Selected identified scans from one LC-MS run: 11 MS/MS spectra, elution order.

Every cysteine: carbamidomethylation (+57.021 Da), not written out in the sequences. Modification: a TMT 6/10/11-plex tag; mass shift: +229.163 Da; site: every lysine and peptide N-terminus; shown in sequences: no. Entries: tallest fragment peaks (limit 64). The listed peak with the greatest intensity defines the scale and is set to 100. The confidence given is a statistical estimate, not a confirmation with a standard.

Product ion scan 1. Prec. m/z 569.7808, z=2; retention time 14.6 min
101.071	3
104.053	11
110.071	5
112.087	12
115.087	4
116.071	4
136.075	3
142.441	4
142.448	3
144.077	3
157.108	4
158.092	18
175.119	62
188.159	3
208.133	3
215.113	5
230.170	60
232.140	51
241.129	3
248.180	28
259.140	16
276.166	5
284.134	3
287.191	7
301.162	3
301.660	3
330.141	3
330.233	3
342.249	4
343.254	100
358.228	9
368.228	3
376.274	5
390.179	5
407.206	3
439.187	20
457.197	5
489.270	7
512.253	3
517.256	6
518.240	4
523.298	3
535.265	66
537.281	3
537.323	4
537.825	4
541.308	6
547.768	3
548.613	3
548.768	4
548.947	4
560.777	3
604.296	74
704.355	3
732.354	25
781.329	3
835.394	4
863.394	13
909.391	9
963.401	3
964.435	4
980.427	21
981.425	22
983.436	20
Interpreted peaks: 175.12 [y1 +R]; 276.17 [y2 +T]; 407.21 [y3 +M]; 535.27 [y4 +Q]; 781.33 [y6 +MD]; 287.19 [b1 +G]; 358.23 [b2 +A]; 489.27 [b3 +M]; 604.30 [b4 +D]; 732.35 [b5 +Q]; 863.39 [b6 +M]; 964.44 [b7 +T]; 157.11 [y1-H2O]; 158.09 [y1-NH3]; 259.14 [y2-NH3]; 390.18 [y3-NH3]; 517.26 [y4-H2O]; 518.24 [y4-NH3]; 330.23 [a2]; 704.36 [a5]; 835.39 [a6]; 560.78 [precursor-H2O++]; 101.07 [immonium Q]; 104.05 [immonium M]; 112.09 [immonium R-NH3]; 230.17 [whole tag]
Match: GAMDQMTR
ID confidence: almost certain
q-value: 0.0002; Protein match: 2-deoxy-D-gluconate 3-dehydrogenase (DQK91_05255, A0A6P1ZK83); Neutral mass: 1137.547 Da

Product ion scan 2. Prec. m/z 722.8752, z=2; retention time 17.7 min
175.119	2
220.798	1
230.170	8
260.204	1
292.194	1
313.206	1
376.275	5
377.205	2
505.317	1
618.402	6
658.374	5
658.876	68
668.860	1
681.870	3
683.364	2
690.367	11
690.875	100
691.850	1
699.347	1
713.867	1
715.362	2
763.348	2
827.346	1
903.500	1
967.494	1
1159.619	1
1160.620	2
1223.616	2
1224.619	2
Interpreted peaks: 376.28 [y1 +K]; 505.32 [y2 +E]; 618.40 [y3 +L]; 967.49 [y6 +SM[Oxidation]D]; 377.21 [b1 +M[Oxidation]]; 827.35 [b5]; 903.50 [y6-CH4SO]; 763.35 [b5-CH4SO]; 690.88 [precursor-CH4SO++]; 713.87 [precursor-H2O++]; 230.17 [whole tag]
Match: M[Oxidation]TSM[Oxidation]DLEK
ID confidence: highly likely
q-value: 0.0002; Neutral mass: 1443.736 Da

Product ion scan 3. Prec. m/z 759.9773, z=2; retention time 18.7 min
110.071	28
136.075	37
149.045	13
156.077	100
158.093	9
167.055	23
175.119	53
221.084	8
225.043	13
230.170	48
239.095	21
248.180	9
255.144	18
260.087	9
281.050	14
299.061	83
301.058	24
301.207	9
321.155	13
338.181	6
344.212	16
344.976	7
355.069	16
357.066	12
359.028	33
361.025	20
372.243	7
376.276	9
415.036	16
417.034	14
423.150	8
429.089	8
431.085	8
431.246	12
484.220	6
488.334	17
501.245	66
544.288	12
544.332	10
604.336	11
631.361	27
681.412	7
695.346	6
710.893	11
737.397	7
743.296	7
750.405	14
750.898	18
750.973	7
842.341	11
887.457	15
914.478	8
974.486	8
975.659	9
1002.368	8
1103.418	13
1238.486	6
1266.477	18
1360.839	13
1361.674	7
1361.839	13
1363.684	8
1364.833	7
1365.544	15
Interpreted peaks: 376.28 [y1 +K]; 975.66 [y4 +EIK]; 488.33 [y4++]; 301.21 [b1 +A]; 372.24 [b2 +A]; 544.29 [b4 +GD]; 750.97 [precursor-H2O++]; 230.17 [whole tag]
Match: AAGDEIKK
ID confidence: highly likely
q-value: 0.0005; Protein match: Pyruvate:ferredoxin oxidoreductase (nifJ, A0ABX6NC80); Neutral mass: 1517.940 Da
Likely co-fragmented peptide: NSLSPGEQSTIR/2 at m/z 759.41, with 175.12 [y1]; 431.25 [b2]; 544.33 [b3]; 604.34 [y5]; 631.36 [b4]; 887.46 [y8]; 914.48 [b7]; 974.49 [y9]

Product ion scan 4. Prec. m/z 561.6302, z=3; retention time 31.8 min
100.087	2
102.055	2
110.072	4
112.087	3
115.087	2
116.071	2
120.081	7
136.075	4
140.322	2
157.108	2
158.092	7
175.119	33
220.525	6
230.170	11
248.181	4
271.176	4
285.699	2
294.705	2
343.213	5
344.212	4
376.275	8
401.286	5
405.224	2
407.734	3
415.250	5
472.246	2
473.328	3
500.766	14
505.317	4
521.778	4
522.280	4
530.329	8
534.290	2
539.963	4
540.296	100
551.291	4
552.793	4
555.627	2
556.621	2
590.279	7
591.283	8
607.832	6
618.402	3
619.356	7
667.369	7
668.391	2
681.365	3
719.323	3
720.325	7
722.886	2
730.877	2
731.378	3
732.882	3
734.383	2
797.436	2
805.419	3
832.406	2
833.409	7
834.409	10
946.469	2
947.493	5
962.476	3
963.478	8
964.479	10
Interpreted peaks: 175.12 [y1 +R]; 285.70 [b3++ +ALR]; 343.21 [b4++ +D]; 407.73 [b5++ +E]; 500.77 [b7++ +AD]; 551.29 [b8++ +T]; 607.83 [b9++ +L]; 681.37 [b10++ +F]; 157.11 [y1-H2O]; 158.09 [y1-NH3]; 405.22 [y3-CH4SO]; 619.36 [y5-CH4SO]; 734.38 [y6-CH4SO]; 805.42 [y7-CH4SO]; 668.39 [b4-NH3]; 797.44 [b5-NH3]; 540.30 [precursor-CH4SO+++]; 555.63 [precursor-H2O+++]; 102.06 [immonium E]; 112.09 [immonium R-NH3]; 120.08 [immonium F]; 230.17 [whole tag]
Match: ALRDEADTLFM[Oxidation]R
ID confidence: almost certain
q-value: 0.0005; Protein match: Type I-E CRISPR-associated protein Cse1/CasA (casA, A0ABX6NCD6); Neutral mass: 1681.869 Da

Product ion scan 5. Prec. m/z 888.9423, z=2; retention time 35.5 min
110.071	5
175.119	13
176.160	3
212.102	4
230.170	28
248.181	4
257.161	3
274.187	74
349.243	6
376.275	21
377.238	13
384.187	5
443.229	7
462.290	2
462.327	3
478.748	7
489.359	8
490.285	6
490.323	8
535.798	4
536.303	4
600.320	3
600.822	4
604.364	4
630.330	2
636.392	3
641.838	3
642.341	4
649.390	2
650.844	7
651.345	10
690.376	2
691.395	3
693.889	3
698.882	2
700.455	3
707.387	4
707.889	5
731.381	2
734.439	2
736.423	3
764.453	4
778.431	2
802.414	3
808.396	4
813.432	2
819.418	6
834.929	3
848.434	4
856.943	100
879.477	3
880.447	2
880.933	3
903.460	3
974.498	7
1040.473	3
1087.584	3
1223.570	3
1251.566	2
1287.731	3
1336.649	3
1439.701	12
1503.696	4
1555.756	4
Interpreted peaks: 175.12 [y1 +R]; 274.19 [y2 +V]; 377.24 [b1 +F]; 490.32 [b2 +I]; 604.36 [b3 +N]; 691.40 [b4 +S]; 778.43 [b5 +S]; 879.48 [b6 +T]; 1503.70 [b11]; 257.16 [y2-NH3]; 1223.57 [y11-CH4SO]; 1336.65 [y12-CH4SO]; 1439.70 [b11-CH4SO]; 349.24 [a1]; 462.33 [a2]; 856.94 [precursor-CH4SO++]; 230.17 [whole tag]
Match: FINSSTM[Oxidation]TNFDVR
ID confidence: almost certain
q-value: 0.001; Protein match: Copper resistance system multicopper oxidase (E8L03_02415, A0ABX6NDL7); Neutral mass: 1775.870 Da

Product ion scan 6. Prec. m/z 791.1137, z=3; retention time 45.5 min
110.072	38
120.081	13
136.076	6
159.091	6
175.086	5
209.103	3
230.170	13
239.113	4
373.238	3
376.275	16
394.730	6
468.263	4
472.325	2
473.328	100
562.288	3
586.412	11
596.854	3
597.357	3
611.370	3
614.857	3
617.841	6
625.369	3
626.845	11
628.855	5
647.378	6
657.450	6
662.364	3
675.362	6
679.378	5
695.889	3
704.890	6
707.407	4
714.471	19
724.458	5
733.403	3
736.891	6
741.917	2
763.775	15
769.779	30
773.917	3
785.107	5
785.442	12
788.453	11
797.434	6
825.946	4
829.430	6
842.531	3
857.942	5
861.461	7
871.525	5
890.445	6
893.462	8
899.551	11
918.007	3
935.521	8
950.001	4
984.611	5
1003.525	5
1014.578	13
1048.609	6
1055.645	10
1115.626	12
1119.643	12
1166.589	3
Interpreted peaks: 376.28 [y1 +K]; 473.33 [y2 +P]; 586.41 [y3 +L]; 657.45 [y4 +A]; 714.47 [y5 +G]; 842.53 [y6 +Q]; 899.55 [y7 +G]; 1014.58 [y8 +D]; 1115.63 [y9 +T]; 626.85 [y10++ +H]; 662.36 [y11++ +A]; 562.29 [b3 +M[Oxidation]NA]; 788.45 [b5 +IL]; 935.52 [b6 +F]; 1048.61 [b7 +L]; 1119.64 [b8 +A]; 628.86 [b9++ +H]; 679.38 [b10++ +T]; 736.89 [b11++ +D]; 829.43 [b13++ +GQ]; 857.94 [b14++ +G]; 893.46 [b15++ +A]; 950.00 [b16++ +L]; 617.84 [y10-H2O++]; 611.37 [b4-CH4SO]; 724.46 [b5-CH4SO]; 871.53 [b6-CH4SO]; 984.61 [b7-CH4SO]; 1055.65 [b8-CH4SO]; 769.78 [precursor-CH4SO+++]; 785.11 [precursor-H2O+++]; 785.44 [precursor-NH3+++]; 209.10 [int(AH)]; 239.11 [int(HT)]; 110.07 [immonium H]; 120.08 [immonium F]; 230.17 [whole tag]
Match: M[Oxidation]NAILFLAHTDGQGALPK
ID confidence: almost certain
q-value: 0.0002; Neutral mass: 2370.319 Da

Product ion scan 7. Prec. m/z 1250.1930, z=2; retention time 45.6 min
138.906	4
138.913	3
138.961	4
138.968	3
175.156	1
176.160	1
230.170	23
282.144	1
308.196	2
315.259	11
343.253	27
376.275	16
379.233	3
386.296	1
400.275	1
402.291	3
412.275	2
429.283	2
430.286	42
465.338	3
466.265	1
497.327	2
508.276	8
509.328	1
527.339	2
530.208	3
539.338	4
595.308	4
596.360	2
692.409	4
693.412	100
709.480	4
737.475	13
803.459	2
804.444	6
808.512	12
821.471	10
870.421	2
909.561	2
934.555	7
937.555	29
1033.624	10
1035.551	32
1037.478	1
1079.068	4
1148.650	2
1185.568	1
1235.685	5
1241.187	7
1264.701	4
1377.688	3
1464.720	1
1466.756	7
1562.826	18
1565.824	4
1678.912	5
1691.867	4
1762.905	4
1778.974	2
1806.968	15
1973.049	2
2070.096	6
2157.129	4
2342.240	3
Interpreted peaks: 376.28 [y1 +K]; 539.34 [y2 +Y]; 596.36 [y3 +G]; 693.41 [y4 +P]; 821.47 [y5 +Q]; 934.56 [y6 +L]; 1033.62 [y7 +V]; 1148.65 [y8 +D]; 1235.69 [y9 +S]; 1562.83 [y12 +PTE]; 1691.87 [y13 +E]; 1762.91 [y14 +A]; 1973.05 [y16 +PI]; 2070.10 [y17 +P]; 1035.55 [y17++]; 2157.13 [y18 +S]; 1079.07 [y18++]; 343.25 [b1 +I]; 430.29 [b2 +S]; 527.34 [b3 +P]; 737.48 [b5 +PI]; 808.51 [b6 +A]; 937.56 [b7 +E]; 1264.70 [b10 +PTE]; 1466.76 [b12 +SD]; 1565.82 [b13 +V]; 1678.91 [b14 +L]; 1806.97 [b15 +Q]; 804.44 [y5-NH3]; 412.28 [b2-H2O]; 509.33 [b3-H2O]; 315.26 [a1]; 402.29 [a2]; 709.48 [a5]; 909.56 [a7]; 1778.97 [a15]; 1241.19 [precursor-H2O++]; 282.14 [int(SPP)]; 308.20 [int(PPI)]; 379.23 [int(PPIA)]; 508.28 [int(PPIAE)]; 530.21 [int(PTESD)]; 230.17 [whole tag]
Match: ISPPIAEPTESDVLQPGYK
ID confidence: almost certain
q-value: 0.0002; Protein match: Fructose-1,6-bisphosphatase class 1 (fbp, A0A6P1ZK35); Neutral mass: 2498.371 Da

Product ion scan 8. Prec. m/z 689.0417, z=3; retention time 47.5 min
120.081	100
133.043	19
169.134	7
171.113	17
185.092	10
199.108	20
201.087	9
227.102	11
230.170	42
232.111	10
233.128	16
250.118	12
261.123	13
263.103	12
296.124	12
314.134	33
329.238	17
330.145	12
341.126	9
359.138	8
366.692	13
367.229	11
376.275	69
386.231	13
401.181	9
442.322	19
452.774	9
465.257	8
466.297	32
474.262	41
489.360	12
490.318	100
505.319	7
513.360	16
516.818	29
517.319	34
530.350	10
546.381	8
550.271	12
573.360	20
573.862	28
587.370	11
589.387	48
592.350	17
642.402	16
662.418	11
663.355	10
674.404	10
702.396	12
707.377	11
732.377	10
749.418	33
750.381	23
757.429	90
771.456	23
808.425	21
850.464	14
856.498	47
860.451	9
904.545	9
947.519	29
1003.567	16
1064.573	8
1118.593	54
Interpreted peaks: 376.28 [y1 +K]; 490.32 [y2 +N]; 589.39 [y3 +V]; 749.42 [y4 +C]; 850.46 [y5 +T]; 947.52 [y6 +P]; 474.26 [y6++]; 329.24 [b1 +V]; 442.32 [b2 +L]; 513.36 [b3 +A]; 642.40 [b4 +E]; 757.43 [b5 +D]; 856.50 [b6 +V]; 1003.57 [b7 +F]; 1118.59 [b8 +D]; 465.26 [y6-H2O++]; 171.11 [int(PT-CO)]; 199.11 [int(PT)]; 201.09 [int(AE)]; 263.10 [int(FD)]; 296.12 [int(DPT-H2O)]; 314.13 [int(DPT)]; 341.13 [int(PTC-H2O)]; 359.14 [int(PTC)]; 120.08 [immonium F]; 133.04 [immonium C(cam)]; 230.17 [whole tag]
Match: VLAEDVFDPTCVNK
ID confidence: almost certain
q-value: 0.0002; Protein match: Aminoglycoside phosphotransferase family protein (E8L03_17850, A0ABX6NJ33); Neutral mass: 2064.103 Da

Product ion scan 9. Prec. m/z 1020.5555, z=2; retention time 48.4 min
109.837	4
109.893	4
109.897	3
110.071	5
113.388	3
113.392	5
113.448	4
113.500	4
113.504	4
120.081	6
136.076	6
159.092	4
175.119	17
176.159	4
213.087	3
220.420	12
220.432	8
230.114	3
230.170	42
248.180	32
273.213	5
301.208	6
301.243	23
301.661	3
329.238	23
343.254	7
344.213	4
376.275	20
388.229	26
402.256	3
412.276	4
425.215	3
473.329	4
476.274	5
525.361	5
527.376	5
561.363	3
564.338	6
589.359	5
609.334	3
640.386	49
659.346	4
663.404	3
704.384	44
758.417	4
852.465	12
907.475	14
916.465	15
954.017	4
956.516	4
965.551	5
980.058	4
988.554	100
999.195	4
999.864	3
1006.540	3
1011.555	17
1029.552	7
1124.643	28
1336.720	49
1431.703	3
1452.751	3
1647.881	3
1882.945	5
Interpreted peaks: 175.12 [y1 +R]; 388.23 [y3 +NV]; 659.35 [y6 +VGD]; 758.42 [y7 +V]; 1011.56 [y10 +PGV]; 1124.64 [y11 +L]; 1336.72 [y13 +PD]; 329.24 [b1 +V]; 476.27 [b2 +M[Oxidation]]; 589.36 [b3 +L]; 704.38 [b4 +D]; 916.47 [b6 +PD]; 1029.55 [b7 +L]; 412.28 [b2-CH4SO]; 525.36 [b3-CH4SO]; 640.39 [b4-CH4SO]; 852.47 [b6-CH4SO]; 965.55 [b7-CH4SO]; 301.24 [a1]; 561.36 [a3]; 988.55 [precursor-CH4SO++]; 230.17 [whole tag]
Match: VM[Oxidation]LDPDLPGVVVGDNVR
ID confidence: almost certain
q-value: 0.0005; Protein match: histidine kinase (E8L03_19595, A0ABX6NK05); Neutral mass: 2039.096 Da

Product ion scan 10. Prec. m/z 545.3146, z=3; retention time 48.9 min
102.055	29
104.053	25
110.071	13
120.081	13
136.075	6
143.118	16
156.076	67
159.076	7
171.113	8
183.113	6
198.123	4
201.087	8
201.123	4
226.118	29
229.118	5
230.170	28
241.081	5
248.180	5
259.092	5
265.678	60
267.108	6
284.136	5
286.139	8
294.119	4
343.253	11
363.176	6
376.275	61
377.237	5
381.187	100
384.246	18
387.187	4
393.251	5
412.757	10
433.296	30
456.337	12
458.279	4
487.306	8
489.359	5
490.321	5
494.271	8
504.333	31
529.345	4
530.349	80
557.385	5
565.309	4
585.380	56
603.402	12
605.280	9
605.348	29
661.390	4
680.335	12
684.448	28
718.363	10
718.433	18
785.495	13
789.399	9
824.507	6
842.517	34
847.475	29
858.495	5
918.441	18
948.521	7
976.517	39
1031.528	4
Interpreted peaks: 376.28 [y1 +K]; 504.33 [y2 +Q]; 603.40 [y3 +V]; 605.28 [b3 +EDM]; 718.36 [b4 +I]; 789.40 [b5 +A]; 918.44 [b6 +E]; 1031.53 [b7 +L]; 487.31 [y2-NH3]; 102.06 [immonium E]; 104.05 [immonium M]; 230.17 [whole tag]
Match: EDMIAELVQK
ID confidence: almost certain
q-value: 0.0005; Neutral mass: 1632.922 Da

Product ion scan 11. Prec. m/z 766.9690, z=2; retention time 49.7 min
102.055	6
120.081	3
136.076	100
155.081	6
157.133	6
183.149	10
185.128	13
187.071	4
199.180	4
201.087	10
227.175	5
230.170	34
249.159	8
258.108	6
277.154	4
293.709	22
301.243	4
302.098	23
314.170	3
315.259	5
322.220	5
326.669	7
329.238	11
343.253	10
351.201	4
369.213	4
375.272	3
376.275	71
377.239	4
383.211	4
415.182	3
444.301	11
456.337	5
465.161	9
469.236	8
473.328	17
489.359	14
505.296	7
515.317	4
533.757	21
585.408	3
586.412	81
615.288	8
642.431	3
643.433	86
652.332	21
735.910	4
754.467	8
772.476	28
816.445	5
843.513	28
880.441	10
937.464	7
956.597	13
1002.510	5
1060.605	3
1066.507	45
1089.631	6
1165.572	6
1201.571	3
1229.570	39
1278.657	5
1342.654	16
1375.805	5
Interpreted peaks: 376.28 [y1 +K]; 473.33 [y2 +P]; 1089.63 [y7]; 343.25 [b1 +I]; 444.30 [b2 +T]; 1060.61 [b7]; 315.26 [a1]; 120.08 [immonium F]; 230.17 [whole tag]
Match: ITPLMFQPK
ID confidence: highly likely
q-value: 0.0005; Neutral mass: 1531.923 Da

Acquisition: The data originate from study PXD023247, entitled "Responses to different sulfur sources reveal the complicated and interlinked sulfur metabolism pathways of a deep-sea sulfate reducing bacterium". Species sampled: Oceanidesulfovibrio marinus. Conditions of this sample: run type: fraction series; strain: CS1; material: cells. enzyme=trypsin. Peptides were fragmented with HCD and the spectra were recorded on Q Exactive Plus.